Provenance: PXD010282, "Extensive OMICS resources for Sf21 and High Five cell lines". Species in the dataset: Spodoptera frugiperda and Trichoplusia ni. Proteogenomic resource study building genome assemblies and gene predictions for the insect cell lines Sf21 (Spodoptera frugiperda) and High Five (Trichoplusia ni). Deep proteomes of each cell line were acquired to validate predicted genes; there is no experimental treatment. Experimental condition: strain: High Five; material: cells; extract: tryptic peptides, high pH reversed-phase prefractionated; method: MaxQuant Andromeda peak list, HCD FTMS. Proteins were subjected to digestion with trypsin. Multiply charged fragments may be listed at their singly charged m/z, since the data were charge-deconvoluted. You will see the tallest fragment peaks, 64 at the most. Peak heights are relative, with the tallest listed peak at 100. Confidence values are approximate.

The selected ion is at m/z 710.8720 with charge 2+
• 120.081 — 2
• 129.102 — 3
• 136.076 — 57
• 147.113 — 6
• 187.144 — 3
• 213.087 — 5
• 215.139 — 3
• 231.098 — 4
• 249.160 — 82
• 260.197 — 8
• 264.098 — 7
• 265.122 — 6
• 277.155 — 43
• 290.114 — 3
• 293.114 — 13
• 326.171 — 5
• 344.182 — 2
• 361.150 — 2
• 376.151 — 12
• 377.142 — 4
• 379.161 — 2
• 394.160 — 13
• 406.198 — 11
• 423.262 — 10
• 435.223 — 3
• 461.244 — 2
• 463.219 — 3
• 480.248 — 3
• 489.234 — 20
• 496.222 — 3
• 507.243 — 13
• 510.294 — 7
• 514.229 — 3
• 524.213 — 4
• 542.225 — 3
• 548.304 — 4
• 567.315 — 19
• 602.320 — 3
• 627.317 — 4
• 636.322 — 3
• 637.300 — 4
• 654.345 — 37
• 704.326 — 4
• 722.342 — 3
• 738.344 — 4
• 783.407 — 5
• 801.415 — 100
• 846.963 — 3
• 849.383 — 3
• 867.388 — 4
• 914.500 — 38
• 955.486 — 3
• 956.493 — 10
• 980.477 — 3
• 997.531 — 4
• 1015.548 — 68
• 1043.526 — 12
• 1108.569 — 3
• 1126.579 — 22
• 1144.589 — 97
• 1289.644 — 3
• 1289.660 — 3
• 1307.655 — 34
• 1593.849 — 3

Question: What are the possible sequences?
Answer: IYETIFSGSYLK (prob. 99%)

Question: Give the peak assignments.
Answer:
ion	m/z
y(7)	801.415
y(10)	1144.589
a(2)	249.160
y(9)	1015.548
Imm-Y	136.076
b(2)	277.155
y(8)	914.500
y(6)	654.345
y(11)	1307.655
y(10)-H2O	1126.579
b(4)-H2O	489.234
y(5)	567.315
internal-YET	394.160
internal-YE	293.114
b(4)	507.243
internal-YET-H2O	376.151
b(3)	406.198
y(3)	423.262
y(2)	260.197
y(4)	510.294
y(1)	147.113
internal-ETI-H2O	326.171
y(7)-H2O	783.407
internal-ET-H2O	213.087
y(9)-H2O	997.531
internal-ET	231.098
internal-TI-CO	187.144
internal-TI	215.139
y(1)-H2O	129.102
b(9)-H2O	980.477
b(5)-H2O	602.320
y(11)-H2O	1289.644
internal-FSGS	379.161
Imm-F	120.081
internal-ETI	344.182

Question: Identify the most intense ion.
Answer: That's y(7) at m/z 801.415, in other words the last 7 residues (FSGSYLK), charge 1+.